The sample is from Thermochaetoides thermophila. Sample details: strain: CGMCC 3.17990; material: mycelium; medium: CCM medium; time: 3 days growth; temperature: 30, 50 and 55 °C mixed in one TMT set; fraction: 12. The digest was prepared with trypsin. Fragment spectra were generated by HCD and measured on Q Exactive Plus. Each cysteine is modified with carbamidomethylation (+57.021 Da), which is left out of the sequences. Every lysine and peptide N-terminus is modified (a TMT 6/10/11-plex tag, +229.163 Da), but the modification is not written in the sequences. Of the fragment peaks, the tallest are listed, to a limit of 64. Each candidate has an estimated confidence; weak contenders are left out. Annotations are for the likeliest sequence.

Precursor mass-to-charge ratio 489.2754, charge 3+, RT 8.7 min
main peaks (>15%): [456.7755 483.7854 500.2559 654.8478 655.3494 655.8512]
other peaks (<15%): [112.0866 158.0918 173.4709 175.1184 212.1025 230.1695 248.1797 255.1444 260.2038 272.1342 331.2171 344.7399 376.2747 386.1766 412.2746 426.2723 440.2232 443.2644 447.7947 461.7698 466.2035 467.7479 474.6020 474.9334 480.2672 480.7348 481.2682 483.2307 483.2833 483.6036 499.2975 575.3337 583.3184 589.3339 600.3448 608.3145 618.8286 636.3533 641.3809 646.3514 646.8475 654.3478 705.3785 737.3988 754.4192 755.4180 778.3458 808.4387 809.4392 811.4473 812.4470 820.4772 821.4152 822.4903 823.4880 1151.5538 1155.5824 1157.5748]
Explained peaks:
175.12,y1
500.26,y4
778.35,y6
331.22,b1
344.74,b2 2+
426.27,b3 2+
483.79,b4 2+
589.33,b6 2+
646.35,b7 2+
158.09,y1-NH3
272.13,y2-NH3
386.18,y3-NH3
483.23,y4-NH3
483.60,parent-NH3 3+
212.10,int(PN)
636.35,int(KYD)
112.09,imm. R-NH3
230.17,intact tag
646.85,b7 2+ isotope
Assignment: TKYDPNNR, probability 0.99
Formula: C58[13C]8H106N16[15N]2O19; Error: -3.2 ppm; Intensity explained: 44%; Backbone bonds with an ion: 6 of 7; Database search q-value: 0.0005; Source protein: Putative FAD binding protein (CTHT_0046740, G0S9Q6); Protein's organism: Chaetomium thermophilum; Order not shown by the fragments: P5-N6